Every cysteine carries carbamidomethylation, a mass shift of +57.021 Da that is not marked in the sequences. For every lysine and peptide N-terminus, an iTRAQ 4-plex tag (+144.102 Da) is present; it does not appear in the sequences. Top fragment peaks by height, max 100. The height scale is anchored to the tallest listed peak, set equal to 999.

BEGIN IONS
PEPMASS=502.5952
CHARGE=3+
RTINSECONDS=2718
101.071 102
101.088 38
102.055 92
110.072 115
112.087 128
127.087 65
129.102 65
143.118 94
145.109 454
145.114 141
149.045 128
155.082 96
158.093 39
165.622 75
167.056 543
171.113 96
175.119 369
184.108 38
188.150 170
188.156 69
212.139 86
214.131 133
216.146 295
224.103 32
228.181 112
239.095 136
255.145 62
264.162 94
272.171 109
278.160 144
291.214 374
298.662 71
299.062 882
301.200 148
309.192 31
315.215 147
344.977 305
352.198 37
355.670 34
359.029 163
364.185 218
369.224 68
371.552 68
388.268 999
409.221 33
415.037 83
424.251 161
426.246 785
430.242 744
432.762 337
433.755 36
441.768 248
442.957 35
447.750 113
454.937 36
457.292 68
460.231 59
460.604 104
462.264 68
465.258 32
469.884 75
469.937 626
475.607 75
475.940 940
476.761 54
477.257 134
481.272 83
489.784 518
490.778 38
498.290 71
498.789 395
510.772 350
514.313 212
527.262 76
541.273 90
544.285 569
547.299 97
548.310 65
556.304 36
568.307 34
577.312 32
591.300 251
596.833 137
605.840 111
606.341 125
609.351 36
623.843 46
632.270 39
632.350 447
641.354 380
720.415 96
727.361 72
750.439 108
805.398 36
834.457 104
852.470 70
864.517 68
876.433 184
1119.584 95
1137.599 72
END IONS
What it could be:
- AVDNPPRGS[Phospho]PK (confidence 0.99)
PTMs: phosphorylation on S9 | Chemical formula: C56[13C]6H105N18[15N]2O21P | Monoisotopic mass: 1504.7643 Da | Precursor mass error: -0.3 ppm | Share of listed intensity explained: 37% | Backbone bonds with an ion: 7 of 10 | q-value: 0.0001 | Source protein: RNA polymerase II-associated protein 3 (Rpap3, Q9D706) | Order not fixed by the main ion series: P5-R7, G8-S9
Peak assignments: 112.087 immonium R-NH3 | 145.109 whole tag | 188.150 a1 | 216.146 b1 | 291.214 y1 | 315.215 b2 | 388.268 y2 | 430.242 b3 | 432.762 y7-H3PO4++ | 447.750 b7++ | 457.292 y3-H3PO4 | 465.258 int. NPPR | 469.937 precursor-H3PO4+++ | 489.784 y8-H3PO4++ | 510.772 b9-H3PO4++ | 514.313 y4-H3PO4 | 527.262 b4-NH3 | 544.285 b4 | 547.299 y9-H3PO4++ | 596.833 y10-H3PO4++ | 864.517 y7-H3PO4

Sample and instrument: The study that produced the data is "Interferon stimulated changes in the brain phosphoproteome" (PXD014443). Derived from Mus musculus. Experimental condition: material: primary astrocytes; extract: singly phosphorylated peptides; fraction: 2. Enzyme used for proteolysis: trypsin. The instrument used was Q Exactive.